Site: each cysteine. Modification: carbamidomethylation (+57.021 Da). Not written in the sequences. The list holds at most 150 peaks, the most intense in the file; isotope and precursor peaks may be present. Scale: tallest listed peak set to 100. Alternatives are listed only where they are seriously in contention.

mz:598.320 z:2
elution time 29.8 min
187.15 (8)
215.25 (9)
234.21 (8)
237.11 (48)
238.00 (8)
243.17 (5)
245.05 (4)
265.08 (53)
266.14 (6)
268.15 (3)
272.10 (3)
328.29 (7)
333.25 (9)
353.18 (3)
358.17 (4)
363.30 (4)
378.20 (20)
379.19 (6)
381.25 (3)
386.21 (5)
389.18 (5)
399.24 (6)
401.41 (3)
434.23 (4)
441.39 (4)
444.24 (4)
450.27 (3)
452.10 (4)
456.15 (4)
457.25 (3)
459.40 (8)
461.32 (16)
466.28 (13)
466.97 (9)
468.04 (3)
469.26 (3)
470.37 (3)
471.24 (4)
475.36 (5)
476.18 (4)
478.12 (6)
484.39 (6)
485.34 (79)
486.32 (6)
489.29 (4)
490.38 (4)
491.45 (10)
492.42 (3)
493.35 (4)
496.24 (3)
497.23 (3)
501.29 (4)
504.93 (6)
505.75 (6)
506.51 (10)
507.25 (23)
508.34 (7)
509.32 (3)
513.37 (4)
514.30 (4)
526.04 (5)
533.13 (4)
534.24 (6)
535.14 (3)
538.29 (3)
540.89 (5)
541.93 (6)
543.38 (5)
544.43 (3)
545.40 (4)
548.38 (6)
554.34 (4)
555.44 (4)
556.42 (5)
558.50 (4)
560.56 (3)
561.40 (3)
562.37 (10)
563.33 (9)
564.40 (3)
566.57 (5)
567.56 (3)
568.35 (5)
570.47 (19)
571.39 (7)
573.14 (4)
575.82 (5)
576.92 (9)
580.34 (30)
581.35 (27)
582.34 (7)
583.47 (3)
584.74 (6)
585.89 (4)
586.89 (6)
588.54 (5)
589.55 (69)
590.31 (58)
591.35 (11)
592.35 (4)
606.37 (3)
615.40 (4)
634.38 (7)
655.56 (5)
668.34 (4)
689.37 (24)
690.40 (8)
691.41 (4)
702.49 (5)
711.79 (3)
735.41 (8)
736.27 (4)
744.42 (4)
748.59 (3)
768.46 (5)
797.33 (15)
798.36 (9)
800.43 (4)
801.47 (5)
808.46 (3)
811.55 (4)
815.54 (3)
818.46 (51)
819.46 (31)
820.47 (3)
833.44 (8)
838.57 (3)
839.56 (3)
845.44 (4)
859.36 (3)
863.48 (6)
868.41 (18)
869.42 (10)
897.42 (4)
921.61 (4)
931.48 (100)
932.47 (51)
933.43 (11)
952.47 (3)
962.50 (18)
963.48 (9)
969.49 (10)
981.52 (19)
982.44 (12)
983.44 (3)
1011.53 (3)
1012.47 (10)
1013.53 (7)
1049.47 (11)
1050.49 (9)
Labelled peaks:
* 234.21 = y(2)
* 333.25 = y(3)
* 461.32 = y(4)
* 590.31 = y(5)
* 689.37 = y(6)
* 818.46 = y(7)
* 931.48 = y(8)
* 466.28 = y(8)²⁺
* 265.08 = b(2)
* 378.20 = b(3)
* 507.25 = b(4)
* 606.37 = b(5)
* 735.41 = b(6)
* 863.48 = b(7)
* 962.50 = b(8)
* 1049.47 = b(9)
* 444.24 = y(4)-NH3
* 800.43 = y(7)-H2O
* 489.29 = b(4)-H2O
* 845.44 = b(7)-H2O
* 237.11 = a(2)
* 589.55 = precursor-H2O²⁺
* 379.19 = b(3) iso1
* 508.34 = b(4) iso1
* 591.35 = y(5) iso1
* 690.40 = y(6) iso1
* 736.27 = b(6) iso1
* 819.46 = y(7) iso1
* 932.47 = y(8) iso1
* 963.48 = b(8) iso1
* 1050.49 = b(9) iso1
Best candidate: TYIEVEQVSK [99%]
PTMs: none | Molecular formula: C53H86N12O19 | Bonds covered: 8 of 9 | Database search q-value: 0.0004 | Precursor neutral mass: 1194.625 Da

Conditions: Acquired on Orbitrap Fusion ETD with CID. Fragment m/z values are accurate only to about 0.5. Sample: chemically synthesised peptides.